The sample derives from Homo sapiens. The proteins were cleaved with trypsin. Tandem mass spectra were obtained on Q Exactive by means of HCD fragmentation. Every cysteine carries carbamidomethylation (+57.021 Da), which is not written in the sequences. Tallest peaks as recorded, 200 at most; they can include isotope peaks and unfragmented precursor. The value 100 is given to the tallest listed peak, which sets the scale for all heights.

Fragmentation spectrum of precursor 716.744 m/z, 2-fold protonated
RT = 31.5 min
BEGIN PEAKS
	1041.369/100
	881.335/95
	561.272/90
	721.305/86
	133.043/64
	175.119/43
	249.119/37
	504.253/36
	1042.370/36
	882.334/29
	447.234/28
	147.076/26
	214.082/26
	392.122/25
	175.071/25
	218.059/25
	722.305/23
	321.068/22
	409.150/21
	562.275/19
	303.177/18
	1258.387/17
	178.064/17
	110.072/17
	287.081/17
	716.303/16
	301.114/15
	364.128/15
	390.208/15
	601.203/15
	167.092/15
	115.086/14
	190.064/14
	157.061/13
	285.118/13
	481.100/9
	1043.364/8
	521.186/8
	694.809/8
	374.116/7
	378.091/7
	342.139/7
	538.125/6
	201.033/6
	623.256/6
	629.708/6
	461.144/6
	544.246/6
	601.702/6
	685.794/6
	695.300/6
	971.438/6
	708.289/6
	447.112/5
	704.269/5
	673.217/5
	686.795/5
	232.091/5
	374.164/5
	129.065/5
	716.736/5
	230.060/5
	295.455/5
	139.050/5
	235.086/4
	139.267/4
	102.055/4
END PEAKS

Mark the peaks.
y(9) (1041.37); y(8) (881.34); y(6) (561.27); y(7) (721.31); immonium C(cam) (133.04); y(1) (175.12); y(5) (504.25); y(9) isotope (1042.37); y(8) isotope (882.33); y(4) (447.23); a(2) (147.08); b(3)-H2O (214.08); b(4) (392.12); b(2) (175.07); int GC (218.06); y(7) isotope (722.31); int CC (321.07); y(6) isotope (562.28); y(2) (303.18); b(12) (1258.39); a(4) (364.13); y(3) (390.21); y(10)²⁺ (601.20); int GC-CO (190.06); b(2)-H2O (157.06); int CCC (481.10); y(9) 2nd isotope (1043.36); y(9)²⁺ (521.19); b(4)-H2O (374.12); int GCC (378.09); y(11)²⁺ (629.71); y(6)-NH3 (544.25); y(10)²⁺ isotope (601.70); y(7)-NH3 (704.27); y(12)²⁺ (673.22); b(3) (232.09)

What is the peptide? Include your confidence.
  SSGCCCCGGGSQR (very strong, 99%)

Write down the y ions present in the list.
y1, y2, y3, y4, y5, y6, y7, y8, y9, y10, y11 and y12.

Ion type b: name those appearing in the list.
b2, b3, b4 and b12.